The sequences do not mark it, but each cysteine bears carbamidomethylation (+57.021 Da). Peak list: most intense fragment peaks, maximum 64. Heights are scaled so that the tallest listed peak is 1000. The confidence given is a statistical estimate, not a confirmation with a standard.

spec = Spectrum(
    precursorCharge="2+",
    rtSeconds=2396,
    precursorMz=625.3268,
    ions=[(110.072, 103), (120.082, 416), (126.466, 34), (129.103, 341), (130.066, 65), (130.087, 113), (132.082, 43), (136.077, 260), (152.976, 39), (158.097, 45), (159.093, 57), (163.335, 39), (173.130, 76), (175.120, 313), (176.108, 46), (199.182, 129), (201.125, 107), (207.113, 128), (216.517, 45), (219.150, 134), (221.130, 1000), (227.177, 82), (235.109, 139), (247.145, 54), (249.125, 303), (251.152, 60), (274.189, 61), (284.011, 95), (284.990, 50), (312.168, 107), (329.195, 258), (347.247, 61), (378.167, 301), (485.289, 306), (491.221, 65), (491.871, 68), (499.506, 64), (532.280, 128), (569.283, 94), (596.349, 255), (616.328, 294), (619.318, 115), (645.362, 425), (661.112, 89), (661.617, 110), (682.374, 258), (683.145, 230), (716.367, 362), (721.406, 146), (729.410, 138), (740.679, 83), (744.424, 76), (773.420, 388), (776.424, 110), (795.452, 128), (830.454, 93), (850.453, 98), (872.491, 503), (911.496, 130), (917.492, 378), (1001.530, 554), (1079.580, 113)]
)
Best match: TFEVQIEEVR 99%
PTMs: none | Molecular formula: C55H88N14O19 | Mass error: +3.2 ppm | Backbone bonds with an ion: 7 of 9 | Source protein: Interleukin enhancer-binding factor 2 (ILF2, Q12905) | Organism: Homo sapiens | Residues the ladder does not order: T1-F2
Assignments: 175.120 y1; 274.189 y2; 532.280 y4; 645.362 y5; 773.420 y6; 872.491 y7; 1001.530 y8; 249.125 b2; 378.167 b3; 221.130 a2; 616.328 precursor-H2O++; 120.082 imm. F

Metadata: The sample was sourced from Homo sapiens. Dissociation method: HCD.